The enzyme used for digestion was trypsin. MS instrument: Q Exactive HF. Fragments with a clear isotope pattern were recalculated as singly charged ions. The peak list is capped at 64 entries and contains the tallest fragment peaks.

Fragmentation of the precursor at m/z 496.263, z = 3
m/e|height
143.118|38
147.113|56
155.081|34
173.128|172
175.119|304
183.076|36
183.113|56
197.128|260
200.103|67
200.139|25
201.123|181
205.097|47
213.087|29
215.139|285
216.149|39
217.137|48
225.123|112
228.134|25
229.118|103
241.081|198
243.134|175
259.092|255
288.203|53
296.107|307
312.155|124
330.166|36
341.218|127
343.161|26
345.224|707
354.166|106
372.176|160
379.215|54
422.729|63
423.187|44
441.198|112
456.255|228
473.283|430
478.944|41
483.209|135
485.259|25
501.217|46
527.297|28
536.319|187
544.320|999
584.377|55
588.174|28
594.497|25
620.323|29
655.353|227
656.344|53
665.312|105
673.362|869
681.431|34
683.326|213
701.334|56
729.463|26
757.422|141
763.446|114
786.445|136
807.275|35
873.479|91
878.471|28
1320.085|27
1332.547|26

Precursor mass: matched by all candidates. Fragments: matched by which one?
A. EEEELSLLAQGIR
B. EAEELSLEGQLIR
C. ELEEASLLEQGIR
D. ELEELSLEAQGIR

Chosen: D (ELEELSLEAQGIR). b and y ions matched in the spectrum: 6 for A, 2 for B, 7 for C and 12 for D.

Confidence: 99%
Peak labels:
int(LS-CO): 173.13
y1: 175.12
int(LS-H2O): 183.11
int(AQ): 200.10
int(LS): 201.12
a2: 215.14
b2-H2O: 225.12
int(EE-H2O): 241.08
b2: 243.13
int(EE): 259.09
y2: 288.20
int(ELS-H2O): 312.16
int(ELS): 330.17
y3: 345.22
b3-H2O: 354.17
b3: 372.18
y4-NH3: 456.26
y4: 473.28
b4-H2O: 483.21
int(LEEL): 485.26
b4: 501.22
y5-NH3: 527.30
y5: 544.32
y6-H2O: 655.35
y6: 673.36
b6-H2O: 683.33
b6: 701.33
y7: 786.45
y8: 873.48